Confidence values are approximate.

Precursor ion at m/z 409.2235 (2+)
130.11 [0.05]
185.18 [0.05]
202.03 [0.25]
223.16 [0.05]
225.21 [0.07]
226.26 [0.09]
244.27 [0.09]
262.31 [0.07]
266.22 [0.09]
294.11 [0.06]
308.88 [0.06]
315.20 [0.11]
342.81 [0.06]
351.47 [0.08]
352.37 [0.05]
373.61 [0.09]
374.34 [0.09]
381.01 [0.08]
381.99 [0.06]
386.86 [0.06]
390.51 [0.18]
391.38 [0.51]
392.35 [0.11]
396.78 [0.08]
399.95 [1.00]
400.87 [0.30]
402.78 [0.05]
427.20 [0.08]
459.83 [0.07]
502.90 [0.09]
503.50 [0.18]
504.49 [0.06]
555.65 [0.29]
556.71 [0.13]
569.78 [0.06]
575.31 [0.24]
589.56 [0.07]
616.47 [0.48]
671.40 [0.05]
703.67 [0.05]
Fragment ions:
* 374.34 = y3
* 503.50 = y4
* 616.47 = y5
* 308.88 = y5^2
* 202.03 = b2
* 315.20 = b3
* 671.40 = b6
* 130.11 = y1-17
* 244.27 = y2-17
* 185.18 = b2-17
* 427.20 = b4-17
* 399.95 = precursor-18^2
* 504.49 = y4+i
Sequence: SNIELNK
ID confidence: 95%
Not ruled out: none
Modified residues: none
Theoretical neutral mass: 816.4341 Da
Matched intensity: 45%
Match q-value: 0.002
Organism: Bacteroides thetaiotaomicron
Order taken from the database: S1-N2, L5-N6

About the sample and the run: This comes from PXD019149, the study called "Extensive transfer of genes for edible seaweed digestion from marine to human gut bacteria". Species sampled: Bacteroides thetaiotaomicron. Sample conditions: strain: 3731. Cleavage enzyme: trypsin. Source instrument: LTQ Orbitrap Classic. Expect fragment mass errors of up to 0.5 m/z.